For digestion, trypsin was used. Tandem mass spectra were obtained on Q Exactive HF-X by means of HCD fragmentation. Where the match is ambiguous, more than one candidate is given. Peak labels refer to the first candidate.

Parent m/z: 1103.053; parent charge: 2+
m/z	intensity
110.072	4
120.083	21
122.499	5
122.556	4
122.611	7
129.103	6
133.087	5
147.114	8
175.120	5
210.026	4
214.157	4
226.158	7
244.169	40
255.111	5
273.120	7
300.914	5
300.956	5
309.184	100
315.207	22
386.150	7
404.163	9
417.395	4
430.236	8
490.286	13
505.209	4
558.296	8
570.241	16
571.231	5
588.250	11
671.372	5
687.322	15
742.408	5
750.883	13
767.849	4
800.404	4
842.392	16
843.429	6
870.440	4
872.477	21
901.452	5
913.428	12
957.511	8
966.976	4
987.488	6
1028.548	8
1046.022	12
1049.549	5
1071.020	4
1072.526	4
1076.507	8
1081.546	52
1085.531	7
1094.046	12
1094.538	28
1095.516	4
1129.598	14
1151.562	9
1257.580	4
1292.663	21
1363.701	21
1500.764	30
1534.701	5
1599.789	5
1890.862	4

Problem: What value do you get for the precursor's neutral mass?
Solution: 2204.091 Da. Working: subtract the proton mass 1.00728 from the m/z, then multiply by 2.

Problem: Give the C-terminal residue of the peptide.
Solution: Lysine [K].

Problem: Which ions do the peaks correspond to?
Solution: y1+ +K = 147.114, y2+ +P = 244.169, y3+ +A = 315.207, y4+ +D = 430.236, y5+ +Q = 558.296, y6+ +L = 671.372, y7+ +A = 742.408, y9+ +SQ = 957.511, y10+ +A = 1028.548, y11+ +T = 1129.598, y12+ +Y = 1292.663, y13+ +A = 1363.701, y14+ +H = 1500.764, y14++ = 750.883, y15+ +V = 1599.789, y15++ = 800.404, y17++ +TT = 901.452, y18++ +M = 966.976, y20++ +GT = 1046.022, b3+ +[Carbamyl]-AGT = 273.120, b4+ +M = 404.163, b5+ +T = 505.209, b8+ +TVH = 842.392, b9+ +A = 913.428, b10+ +Y = 1076.507, b15+ = 1534.701, b15++ = 767.849, b18+ +LQD = 1890.862, y1-H2O+ = 129.103, y2-H2O+ = 226.158, b3-H2O+ = 255.111, b4-H2O+ = 386.150, b6-H2O+ = 588.250, b7-H2O+ = 687.322, p-H2O++ = 1094.046, p-NH3++ = 1094.538, imm. H = 110.072

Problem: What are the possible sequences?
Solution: [Carbamyl]-AGTMTTVHAYTASQALQDAPK
Assignment confidence: fairly confident, 85%

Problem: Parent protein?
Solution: Glyceraldehyde-3-phosphate dehydrogenase (gap, A0AB35FY40, Leuconostoc gelidum), residues 175 to 195 (not unique: other genes encoding it, 1).

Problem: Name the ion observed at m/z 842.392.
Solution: The peak at m/z 842.392 is b8+: the first 8 residues (AGTMTTVH), charge 1+.

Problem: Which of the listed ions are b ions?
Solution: b3, b4, b5, b8, b9, b10, b15 and b18.

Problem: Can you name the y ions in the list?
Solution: y1, y2, y3, y4, y5, y6, y7, y9, y10, y11, y12, y13, y14, y15, y17, y18 and y20.